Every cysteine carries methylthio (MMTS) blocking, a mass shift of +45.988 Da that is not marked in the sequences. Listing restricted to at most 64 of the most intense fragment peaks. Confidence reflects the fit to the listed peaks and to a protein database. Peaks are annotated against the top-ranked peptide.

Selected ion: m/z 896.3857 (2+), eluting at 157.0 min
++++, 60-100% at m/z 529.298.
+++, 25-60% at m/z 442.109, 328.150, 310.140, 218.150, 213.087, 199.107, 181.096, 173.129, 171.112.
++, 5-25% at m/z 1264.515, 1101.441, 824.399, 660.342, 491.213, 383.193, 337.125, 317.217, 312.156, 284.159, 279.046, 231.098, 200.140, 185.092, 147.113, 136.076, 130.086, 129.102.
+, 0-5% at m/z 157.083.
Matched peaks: 147.113: y1 +K, 218.150: y2 +A, 317.217: y3 +V, 529.298: y5 +PD, 660.342: y6 +M, 1101.441: y9 +CEY, 1264.515: y10 +Y, 129.102: y1-H2O, 130.086: y1-NH3, 200.140: y2-H2O, 173.129: a2, 171.112: internal VA, 181.096: internal PT-H2O, 185.092: internal PD-CO, 199.107: internal PT, 213.087: internal PD, 231.098: internal TE, 279.046: internal CE, 310.140: internal PTE-H2O, 312.156: internal PDV, 328.150: internal PTE, 383.193: internal PDVA, 442.109: internal EYC, 491.213: internal PTEY, 136.076: imm(Y)
What it could be: {"SLPTEYCEYMPDVAK": 0.99}
PTMs: only the fixed ones
Error: +0.2 ppm
Bond coverage: 7 of 14
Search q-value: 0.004
Protein match: Density-regulated protein (DENR, O43583)
Cleavage: one end was not made by the enzyme

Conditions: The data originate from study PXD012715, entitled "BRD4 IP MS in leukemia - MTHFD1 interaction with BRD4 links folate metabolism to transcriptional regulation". The sample analysed here came from Homo sapiens. Conditions of this sample: strain: MV4-11; material: nuclear extract of leukemia cells; treatment: anti-BRD4 pull-down; extract: BRD4 immunopurification, on-bead digest. Digested with trypsin. Peptides were fragmented with HCD and the spectra were recorded on Q Exactive.